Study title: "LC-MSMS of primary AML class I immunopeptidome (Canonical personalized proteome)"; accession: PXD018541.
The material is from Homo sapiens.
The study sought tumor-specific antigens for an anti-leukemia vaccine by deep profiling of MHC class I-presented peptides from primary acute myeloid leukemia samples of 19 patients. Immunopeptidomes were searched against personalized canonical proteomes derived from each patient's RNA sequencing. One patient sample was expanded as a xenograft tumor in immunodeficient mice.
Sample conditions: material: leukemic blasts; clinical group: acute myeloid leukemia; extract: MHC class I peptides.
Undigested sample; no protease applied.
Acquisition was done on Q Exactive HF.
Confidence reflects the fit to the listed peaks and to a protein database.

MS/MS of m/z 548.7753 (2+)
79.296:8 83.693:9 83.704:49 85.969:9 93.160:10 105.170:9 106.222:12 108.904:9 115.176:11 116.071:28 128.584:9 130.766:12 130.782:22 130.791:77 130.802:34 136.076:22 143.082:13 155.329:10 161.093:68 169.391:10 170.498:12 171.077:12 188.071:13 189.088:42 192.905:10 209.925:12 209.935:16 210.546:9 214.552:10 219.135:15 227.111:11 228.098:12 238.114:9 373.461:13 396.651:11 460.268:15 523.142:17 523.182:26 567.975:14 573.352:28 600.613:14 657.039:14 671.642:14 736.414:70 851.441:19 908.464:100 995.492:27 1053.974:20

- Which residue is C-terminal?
  Tryptophan (W).

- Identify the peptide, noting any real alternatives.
  TSGDYLRVW
Assignment confidence: very strong
Close rivals: -

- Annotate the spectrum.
  Imm-Y: 136.076
a2: 161.093
b2-18: 171.077
b2: 189.088
b3-18: 228.098
y3: 460.268
y4: 573.352
y5: 736.414
y6: 851.441
y7: 908.464
y8: 995.492

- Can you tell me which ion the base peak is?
  m/z 908.464, ion y7, the last 7 residues (GDYLRVW), charge 1+.

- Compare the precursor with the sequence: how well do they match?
  Calc. m/z 548.7747, error +1.0 ppm.

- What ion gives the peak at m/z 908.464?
  It is y7 at m/z 908.464: the last 7 residues (GDYLRVW), charge 1+.

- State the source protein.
  DDB1- and CUL4-associated factor 7 (DCAF7, P61962), residues 90 to 98.